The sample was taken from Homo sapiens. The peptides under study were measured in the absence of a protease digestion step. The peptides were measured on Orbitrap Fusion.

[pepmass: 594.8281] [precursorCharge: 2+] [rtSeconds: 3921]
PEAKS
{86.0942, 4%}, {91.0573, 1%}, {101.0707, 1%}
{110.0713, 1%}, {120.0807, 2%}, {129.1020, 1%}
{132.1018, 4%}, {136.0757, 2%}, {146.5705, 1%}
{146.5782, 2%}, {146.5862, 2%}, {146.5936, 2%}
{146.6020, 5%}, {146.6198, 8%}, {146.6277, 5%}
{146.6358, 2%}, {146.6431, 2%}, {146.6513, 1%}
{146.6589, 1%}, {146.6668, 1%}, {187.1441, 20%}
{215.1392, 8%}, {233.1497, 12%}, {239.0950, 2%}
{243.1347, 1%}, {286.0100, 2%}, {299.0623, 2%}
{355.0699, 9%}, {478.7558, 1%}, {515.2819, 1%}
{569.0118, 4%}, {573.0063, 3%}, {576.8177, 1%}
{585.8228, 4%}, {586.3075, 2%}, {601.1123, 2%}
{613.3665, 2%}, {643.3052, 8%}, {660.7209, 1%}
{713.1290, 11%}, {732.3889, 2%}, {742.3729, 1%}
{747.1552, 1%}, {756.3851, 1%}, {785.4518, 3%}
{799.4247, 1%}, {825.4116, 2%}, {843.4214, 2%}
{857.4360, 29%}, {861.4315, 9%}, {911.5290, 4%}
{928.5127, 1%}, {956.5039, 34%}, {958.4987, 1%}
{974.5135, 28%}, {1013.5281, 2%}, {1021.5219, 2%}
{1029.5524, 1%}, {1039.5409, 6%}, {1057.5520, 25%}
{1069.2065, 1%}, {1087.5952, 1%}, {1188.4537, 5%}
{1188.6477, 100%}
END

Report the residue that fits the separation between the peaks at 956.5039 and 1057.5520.
For a gap of 101.0481, the match is threonine (T), with residue mass 101.0477.

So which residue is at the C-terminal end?
L/I (leucine or isoleucine).

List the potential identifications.
- TLLEREDVTL: confident

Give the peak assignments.
1188.6477 is precursor, 956.5039 is b8, 857.4360 is b7, 974.5135 is y8, 1057.5520 is b9, 187.1441 is a2, 233.1497 is y2, 861.4315 is y7, 215.1392 is b2, 1039.5409 is b9-H2O, 132.1018 is y1, 585.8228 is precursor-H2O++, 586.3075 is precursor-NH3++, 843.4214 is y7-H2O, 732.3889 is y6, 613.3665 is b5, 928.5127 is a8, 478.7558 is b8++, 243.1347 is int(LE), 1087.5952 is y9, 1029.5524 is a9

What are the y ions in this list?
y1, y2, y6, y7, y8 and y9.

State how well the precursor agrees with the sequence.
The mass error is +1.6 ppm, as the calculated m/z is 594.8272.